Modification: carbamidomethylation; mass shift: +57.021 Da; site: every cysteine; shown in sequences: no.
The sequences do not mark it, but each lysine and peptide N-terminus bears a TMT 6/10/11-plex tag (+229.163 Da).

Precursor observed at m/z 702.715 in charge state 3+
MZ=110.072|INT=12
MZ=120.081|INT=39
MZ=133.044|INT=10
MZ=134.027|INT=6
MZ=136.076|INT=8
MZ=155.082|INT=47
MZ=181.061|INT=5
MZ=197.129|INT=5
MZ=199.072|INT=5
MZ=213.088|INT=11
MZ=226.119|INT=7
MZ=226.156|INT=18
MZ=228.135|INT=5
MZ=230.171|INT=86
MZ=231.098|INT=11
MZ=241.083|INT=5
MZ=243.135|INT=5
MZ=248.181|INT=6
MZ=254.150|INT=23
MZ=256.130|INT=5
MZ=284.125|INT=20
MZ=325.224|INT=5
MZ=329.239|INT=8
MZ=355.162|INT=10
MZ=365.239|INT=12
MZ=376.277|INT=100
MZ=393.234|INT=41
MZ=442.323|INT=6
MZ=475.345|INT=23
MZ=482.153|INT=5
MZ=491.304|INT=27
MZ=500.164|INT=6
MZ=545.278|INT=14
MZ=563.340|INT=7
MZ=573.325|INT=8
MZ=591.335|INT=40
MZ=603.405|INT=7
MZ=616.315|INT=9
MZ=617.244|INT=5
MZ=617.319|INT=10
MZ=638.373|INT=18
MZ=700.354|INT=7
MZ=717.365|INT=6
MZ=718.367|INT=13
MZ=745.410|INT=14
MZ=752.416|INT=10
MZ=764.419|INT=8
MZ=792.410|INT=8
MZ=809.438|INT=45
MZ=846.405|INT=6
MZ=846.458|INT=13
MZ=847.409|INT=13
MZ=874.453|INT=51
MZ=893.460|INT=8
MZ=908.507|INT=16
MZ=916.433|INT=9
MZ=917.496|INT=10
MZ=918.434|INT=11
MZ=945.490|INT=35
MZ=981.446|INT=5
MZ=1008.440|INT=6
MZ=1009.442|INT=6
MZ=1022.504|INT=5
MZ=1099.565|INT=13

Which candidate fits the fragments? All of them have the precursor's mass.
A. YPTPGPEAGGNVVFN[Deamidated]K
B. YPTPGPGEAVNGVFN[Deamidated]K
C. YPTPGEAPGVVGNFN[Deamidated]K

Answer: C, YPTPGEAPGVVGNFN[Deamidated]K. Matched b and y fragment ions: 7 for A, 8 for B and 12 for C.

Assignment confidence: 99%
Identified fragments:
- 376.277: y1
- 491.304: y2
- 638.373: y3
- 752.416: y4
- 809.438: y5
- 908.507: y6
- 393.234: b1
- 591.335: b3
- 745.410: b5
- 874.453: b6
- 945.490: b7
- 1099.565: b9
- 792.410: y5-NH3
- 573.325: b3-H2O
- 365.239: a1
- 563.340: a3
- 846.458: a6
- 917.496: a7
- 155.082: internal-PG
- 226.119: internal-APG
- 254.150: internal-PGV
- 256.130: internal-TPG
- 284.125: internal-PGE
- 355.162: internal-PGEA
- 120.081: imm(F)
- 136.076: imm(Y)
- 230.171: cleaved tag